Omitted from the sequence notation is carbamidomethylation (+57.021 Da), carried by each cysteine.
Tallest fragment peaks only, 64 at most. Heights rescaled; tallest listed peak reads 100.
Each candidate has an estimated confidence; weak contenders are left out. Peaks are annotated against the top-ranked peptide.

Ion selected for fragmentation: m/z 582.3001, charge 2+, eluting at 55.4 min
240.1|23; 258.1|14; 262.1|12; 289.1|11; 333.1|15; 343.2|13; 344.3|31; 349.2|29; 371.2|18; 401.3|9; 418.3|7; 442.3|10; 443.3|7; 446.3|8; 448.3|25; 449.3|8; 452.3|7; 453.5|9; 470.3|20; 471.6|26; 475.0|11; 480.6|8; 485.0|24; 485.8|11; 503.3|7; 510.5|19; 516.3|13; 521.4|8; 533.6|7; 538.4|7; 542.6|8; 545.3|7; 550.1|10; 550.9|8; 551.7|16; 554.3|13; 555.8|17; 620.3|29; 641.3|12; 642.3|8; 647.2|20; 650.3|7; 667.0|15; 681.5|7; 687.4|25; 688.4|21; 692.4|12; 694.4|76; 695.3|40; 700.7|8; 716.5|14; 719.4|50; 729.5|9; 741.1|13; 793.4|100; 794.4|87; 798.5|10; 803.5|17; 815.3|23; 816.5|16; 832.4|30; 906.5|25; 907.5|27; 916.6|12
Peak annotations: y2 at 262.1, y3 at 349.2, y4 at 448.3, y6 at 694.4, y7 at 793.4, y8 at 906.5, y9++ at 510.5, b3 at 258.1, b4 at 371.2, b5 at 470.3, b3-H2O at 240.1, b5-H2O at 452.3, a4 at 343.2, y4 isotope at 449.3, y6 isotope at 695.3
Match: GSLIVDMVSDK, probability 99%
Mods: none | Elemental formula: C49H86N12O18S | Calculated mass: 1162.5904 Da | Precursor error: -4.1 ppm | Cleavages seen: 7 of 10 | Residues whose order the peaks leave open: G1-S2, D6-M7, D10-K11

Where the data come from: Species listed for the study: Mus musculus and Rattus norvegicus. Experimental condition: method: Orbitrap Elite, nanoLC-MS/MS, CID top-10, positive; genotype: wild type; treatment: affinity purification with anti-His-tag antibody. Protease used: trypsin. The spectra were recorded with CID fragmentation. MS2 resolution: low (0.5 m/z tolerance).